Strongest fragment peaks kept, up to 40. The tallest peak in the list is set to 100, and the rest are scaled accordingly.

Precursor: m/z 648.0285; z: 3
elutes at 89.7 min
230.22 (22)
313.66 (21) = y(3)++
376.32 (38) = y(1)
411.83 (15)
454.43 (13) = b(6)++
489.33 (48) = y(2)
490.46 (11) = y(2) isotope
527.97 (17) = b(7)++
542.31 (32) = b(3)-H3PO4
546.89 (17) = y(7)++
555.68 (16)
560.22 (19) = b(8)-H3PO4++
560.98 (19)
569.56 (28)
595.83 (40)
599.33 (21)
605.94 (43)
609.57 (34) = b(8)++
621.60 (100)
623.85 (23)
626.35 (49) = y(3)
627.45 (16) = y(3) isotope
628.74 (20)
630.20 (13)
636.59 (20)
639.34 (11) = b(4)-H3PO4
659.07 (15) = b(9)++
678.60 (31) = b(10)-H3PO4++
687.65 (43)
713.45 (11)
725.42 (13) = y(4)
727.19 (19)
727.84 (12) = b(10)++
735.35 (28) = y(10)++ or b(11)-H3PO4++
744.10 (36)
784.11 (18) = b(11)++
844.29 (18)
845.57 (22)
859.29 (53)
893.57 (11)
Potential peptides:
- [TMT6plex]-SRS[Phospho]PLGFYVHLK[TMT6plex] [90%]
- [TMT6plex]-S[Phospho]RSPLGFYVHLK[TMT6plex] [10%]
Modifications: a TMT 6/10/11-plex tag on the N-terminus, phosphorylation on S3 and a TMT 6/10/11-plex tag on K12
Formula: C82[13C]8H143N20[15N]2O23P
Error: -0.3 ppm
Intensity explained: 43%
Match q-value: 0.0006
Protein match: RNA-binding protein 12B (RBM12B, Q8IXT5)
Position in protein: 278-289

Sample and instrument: Derived from Homo sapiens. Protease used: trypsin. Which instrument and fragmentation? Orbitrap Fusion Lumos and CID. Fragment m/z values are accurate only to about 0.5.